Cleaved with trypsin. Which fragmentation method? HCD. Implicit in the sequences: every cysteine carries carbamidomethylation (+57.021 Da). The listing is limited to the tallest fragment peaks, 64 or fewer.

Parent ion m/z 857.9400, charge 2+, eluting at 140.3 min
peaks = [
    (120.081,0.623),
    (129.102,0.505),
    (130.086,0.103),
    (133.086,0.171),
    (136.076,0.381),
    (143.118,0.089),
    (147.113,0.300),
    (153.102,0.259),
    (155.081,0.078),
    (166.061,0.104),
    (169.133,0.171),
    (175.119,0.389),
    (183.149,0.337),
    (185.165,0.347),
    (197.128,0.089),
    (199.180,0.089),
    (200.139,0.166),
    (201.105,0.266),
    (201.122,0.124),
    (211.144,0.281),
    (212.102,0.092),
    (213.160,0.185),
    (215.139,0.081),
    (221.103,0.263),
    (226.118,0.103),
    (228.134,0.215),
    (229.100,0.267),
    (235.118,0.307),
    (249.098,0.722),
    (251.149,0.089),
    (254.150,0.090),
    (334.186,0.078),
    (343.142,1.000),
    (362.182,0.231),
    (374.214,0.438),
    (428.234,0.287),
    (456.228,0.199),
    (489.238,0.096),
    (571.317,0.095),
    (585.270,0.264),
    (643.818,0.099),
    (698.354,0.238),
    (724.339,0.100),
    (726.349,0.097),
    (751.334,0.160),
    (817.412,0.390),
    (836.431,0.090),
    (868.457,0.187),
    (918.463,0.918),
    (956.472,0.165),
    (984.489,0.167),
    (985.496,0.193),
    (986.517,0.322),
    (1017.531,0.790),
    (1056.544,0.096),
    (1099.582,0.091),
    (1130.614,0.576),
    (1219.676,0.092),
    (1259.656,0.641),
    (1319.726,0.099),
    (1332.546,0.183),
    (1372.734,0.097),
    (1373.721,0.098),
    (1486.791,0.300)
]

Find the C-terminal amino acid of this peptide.
Arginine [R].

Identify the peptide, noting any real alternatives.
PMNIQ[+0.9840]LVTSQIDAQR
Estimated confidence: confident, 99%

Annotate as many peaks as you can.
  175.119 y1
  185.165 internal LV-CO
  200.139 internal NI-CO
  201.105 a2
  201.122 internal VT
  213.160 internal LV
  228.134 internal NI
  229.100 b2
  343.142 b3
  374.214 y3
  428.234 a4
  456.228 b4
  489.238 y4
  585.270 b5
  698.354 b6
  817.412 y7
  918.463 y8
  985.496 b9
  1017.531 y9
  1130.614 y10
  1259.656 y11
  1372.734 y12
  1486.791 y13

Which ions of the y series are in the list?
y1, y3, y4, y7, y8, y9, y10, y11, y12 and y13.

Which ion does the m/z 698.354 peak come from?
Identity of m/z 698.354: b6 - the first 6 residues (PMNIQL), charge 1+.